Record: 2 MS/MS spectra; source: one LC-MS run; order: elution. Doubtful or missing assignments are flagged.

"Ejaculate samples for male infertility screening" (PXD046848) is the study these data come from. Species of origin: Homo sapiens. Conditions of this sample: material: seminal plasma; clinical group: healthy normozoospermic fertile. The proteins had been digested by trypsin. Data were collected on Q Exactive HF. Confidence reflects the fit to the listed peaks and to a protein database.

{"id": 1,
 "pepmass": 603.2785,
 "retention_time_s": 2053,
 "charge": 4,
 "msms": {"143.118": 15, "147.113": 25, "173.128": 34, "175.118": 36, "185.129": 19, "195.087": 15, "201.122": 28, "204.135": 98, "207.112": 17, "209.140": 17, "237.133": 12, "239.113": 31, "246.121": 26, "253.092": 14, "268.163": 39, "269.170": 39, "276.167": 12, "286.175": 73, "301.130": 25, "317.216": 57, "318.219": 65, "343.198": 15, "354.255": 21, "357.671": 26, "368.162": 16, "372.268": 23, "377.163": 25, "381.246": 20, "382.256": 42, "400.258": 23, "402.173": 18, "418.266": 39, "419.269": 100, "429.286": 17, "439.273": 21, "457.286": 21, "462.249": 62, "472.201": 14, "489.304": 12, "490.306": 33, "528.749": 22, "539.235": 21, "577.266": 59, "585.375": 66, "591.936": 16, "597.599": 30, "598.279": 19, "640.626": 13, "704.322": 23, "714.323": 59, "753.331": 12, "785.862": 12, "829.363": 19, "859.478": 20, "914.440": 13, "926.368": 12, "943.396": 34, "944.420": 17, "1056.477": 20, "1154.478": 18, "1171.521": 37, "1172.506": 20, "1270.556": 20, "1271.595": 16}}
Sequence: GSFSIQHT(-h2o)YHVDINDHDWTR (0.30); or GS(-h2o)FSIQHTYHVDINDHDWTR (0.30); or GSFS(-h2o)IQHTYHVDINDHDWTR (0.25)
Species: Homo sapiens
Interpreted peaks (top candidate): 175.118 [y1]; 276.167 [y2]; 357.671 [y5 2+]; 462.249 [y3]; 472.201 [y7 2+]; 528.749 [y8 2+]; 577.266 [y4]; 597.599 [y14 3+]; 704.322 [y11 2+]; 714.323 [y5]; 785.862 [y12 2+]; 829.363 [y6]; 926.368 [y7-NH3]; 943.396 [y7]; 1056.477 [y8]; 1154.478 [y9-NH3]; 1171.521 [y9]; 1270.556 [y10]

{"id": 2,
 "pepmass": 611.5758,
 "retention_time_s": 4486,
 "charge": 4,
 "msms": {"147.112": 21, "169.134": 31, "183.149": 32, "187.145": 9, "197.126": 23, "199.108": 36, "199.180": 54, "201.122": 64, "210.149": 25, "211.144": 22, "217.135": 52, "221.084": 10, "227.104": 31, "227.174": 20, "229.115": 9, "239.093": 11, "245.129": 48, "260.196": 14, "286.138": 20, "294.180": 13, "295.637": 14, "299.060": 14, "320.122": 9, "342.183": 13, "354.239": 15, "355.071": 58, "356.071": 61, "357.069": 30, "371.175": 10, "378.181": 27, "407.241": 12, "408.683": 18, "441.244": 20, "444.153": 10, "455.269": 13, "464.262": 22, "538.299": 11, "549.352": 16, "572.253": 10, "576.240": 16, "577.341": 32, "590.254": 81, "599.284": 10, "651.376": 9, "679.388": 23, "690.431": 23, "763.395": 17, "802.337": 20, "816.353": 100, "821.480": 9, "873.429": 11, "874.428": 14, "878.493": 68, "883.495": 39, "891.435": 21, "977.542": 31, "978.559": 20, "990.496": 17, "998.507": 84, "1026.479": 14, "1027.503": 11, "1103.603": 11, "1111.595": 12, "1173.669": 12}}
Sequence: AVVHGILMGVPVPFPIPEPDGC(pam)K (0.75)
Interpreted peaks: 147.112 [y1]; 294.180 [int(PVP)]; 295.637 [y5 2+]; 342.183 [int(PFP)]; 378.181 [y3]; 407.241 [b4]; 408.683 [y7 2+]; 444.153 [int(PDGC(pam))]; 455.269 [int(PFPI)]; 464.262 [b5]; 538.299 [int(PVPFP)]; 549.352 [a6]; 572.253 [y5-H2O]; 577.341 [b6]; 590.254 [y5]; 690.431 [b7]; 816.353 [y7]; 821.480 [b8]; 878.493 [b9]; 977.542 [b10]; 1026.479 [y9]; 1173.669 [b12]